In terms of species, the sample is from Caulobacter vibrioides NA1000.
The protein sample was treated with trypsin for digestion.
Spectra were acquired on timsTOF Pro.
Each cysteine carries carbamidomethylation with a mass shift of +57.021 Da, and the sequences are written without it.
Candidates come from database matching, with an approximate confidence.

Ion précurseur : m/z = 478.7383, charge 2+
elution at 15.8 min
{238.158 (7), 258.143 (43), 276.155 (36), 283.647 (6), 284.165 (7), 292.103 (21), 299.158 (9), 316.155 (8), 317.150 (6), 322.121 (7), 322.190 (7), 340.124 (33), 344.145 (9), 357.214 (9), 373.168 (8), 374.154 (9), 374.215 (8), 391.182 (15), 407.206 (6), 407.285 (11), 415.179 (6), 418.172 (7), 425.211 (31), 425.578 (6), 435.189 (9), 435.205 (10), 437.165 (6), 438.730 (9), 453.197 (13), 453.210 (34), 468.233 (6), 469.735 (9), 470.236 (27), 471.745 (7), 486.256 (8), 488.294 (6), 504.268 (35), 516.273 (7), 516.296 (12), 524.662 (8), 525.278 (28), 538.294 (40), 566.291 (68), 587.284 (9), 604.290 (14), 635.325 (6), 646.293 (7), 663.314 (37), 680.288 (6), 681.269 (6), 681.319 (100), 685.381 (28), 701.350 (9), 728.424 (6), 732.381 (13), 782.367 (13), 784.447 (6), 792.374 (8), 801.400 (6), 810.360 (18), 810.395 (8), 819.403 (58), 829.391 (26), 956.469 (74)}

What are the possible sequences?
HSDIIDQ(+0.98)K
Reliability: high, 99%

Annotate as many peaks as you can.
{"y2-H2O+": 258.143, "y2+": 276.155, "b5++": 283.647, "b3+": 340.124, "y3-H2O+": 373.168, "y3-NH3+": 374.154, "y3+": 391.182, "a4+": 425.211, "b4-H2O+": 435.205, "b4+": 453.210, "parent-H2O++": 469.735, "y4-H2O+": 486.256, "y4+": 504.268, "a5+": 538.294, "b5+": 566.291, "b6-H2O+": 663.314, "b6+": 681.319, "y6+": 732.381, "a7+": 782.367, "y7-H2O+": 801.400, "b7+": 810.360, "y7+": 819.403, "parent+": 956.469}

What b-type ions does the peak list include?
b3, b4, b5, b6 and b7.